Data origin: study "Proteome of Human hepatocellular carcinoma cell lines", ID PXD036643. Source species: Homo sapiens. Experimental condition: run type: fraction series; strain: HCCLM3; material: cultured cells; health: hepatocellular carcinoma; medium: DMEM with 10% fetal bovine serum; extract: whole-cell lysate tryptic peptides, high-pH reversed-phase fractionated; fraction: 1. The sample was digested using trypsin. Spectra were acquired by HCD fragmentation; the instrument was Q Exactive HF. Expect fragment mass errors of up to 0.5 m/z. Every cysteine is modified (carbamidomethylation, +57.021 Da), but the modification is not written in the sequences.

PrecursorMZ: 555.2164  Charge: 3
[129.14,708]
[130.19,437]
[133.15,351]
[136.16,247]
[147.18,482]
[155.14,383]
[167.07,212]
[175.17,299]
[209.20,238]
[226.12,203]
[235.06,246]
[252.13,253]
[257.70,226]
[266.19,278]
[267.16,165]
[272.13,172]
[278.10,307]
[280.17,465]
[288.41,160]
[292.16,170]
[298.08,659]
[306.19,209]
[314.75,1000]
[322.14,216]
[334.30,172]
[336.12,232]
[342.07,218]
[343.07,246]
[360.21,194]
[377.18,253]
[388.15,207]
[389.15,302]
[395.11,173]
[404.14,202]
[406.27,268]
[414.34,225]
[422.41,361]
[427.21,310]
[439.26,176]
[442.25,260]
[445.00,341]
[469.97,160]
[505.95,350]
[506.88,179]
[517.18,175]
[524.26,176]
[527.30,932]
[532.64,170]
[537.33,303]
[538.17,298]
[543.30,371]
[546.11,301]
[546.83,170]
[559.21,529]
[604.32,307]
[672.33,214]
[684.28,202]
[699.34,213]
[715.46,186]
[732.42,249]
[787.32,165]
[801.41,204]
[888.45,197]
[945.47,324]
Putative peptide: HCFNCGSEEHQMK (high, 99%)
Mods: only the fixed ones
Calculated monoisotopic mass: 1662.6337 Da
Precursor mass error: -3.8 ppm
Cleavages seen: 10 of 12
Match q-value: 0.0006
From protein: Zinc finger CCHC domain-containing protein 8 (ZCCHC8, Q6NZY4)
Residues: 228-240
Species: Homo sapiens
Observed mass: 1662.627 Da
Specificity: one end was not made by the enzyme
Order not fixed by the main ion series: H1-C2, F3-N4
What each peak is: [(147.18, "y1"), (278.10, "y2"), (406.27, "y3"), (543.30, "y4"), (272.13, "y4(2+)"), (672.33, "y5"), (801.41, "y6"), (888.45, "y7"), (445.00, "y7(2+)"), (945.47, "y8"), (298.08, "b2"), (559.21, "b4"), (360.21, "b5(2+)"), (129.14, "y1-H2O"), (427.21, "b3-H2O"), (280.17, "b4(2+) or b2-H2O")]